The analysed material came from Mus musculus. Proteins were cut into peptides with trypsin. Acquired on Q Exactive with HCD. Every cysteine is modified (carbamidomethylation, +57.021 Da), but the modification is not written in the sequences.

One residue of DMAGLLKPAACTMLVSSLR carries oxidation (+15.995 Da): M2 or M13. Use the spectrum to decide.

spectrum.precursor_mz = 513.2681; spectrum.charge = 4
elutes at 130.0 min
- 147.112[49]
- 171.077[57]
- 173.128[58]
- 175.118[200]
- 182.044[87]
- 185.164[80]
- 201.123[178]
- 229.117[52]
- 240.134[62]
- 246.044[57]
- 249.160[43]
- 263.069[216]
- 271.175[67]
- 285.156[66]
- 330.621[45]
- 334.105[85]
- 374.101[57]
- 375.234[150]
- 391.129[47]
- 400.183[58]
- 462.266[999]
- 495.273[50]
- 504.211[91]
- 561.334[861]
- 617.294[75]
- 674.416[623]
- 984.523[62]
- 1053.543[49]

What is seen for b2 at 263.069, b3 at 334.105 and b5 at 504.211 fits M2 and does not fit M13. M2 bears the modification, and the peptide is DM[Oxidation]AGLLKPAACTMLVSSLR.

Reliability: very strong
Peak assignments:
m/z 175.118: y1
m/z 375.234: y3
m/z 462.266: y4
m/z 561.334: y5
m/z 674.416: y6
m/z 263.069: b2
m/z 334.105: b3
m/z 391.129: b4
m/z 504.211: b5
m/z 617.294: b6
m/z 984.523: b10
m/z 271.175: y2-17
m/z 173.128: internal-SL-28
m/z 201.123: internal-SL
m/z 240.134: internal-PAA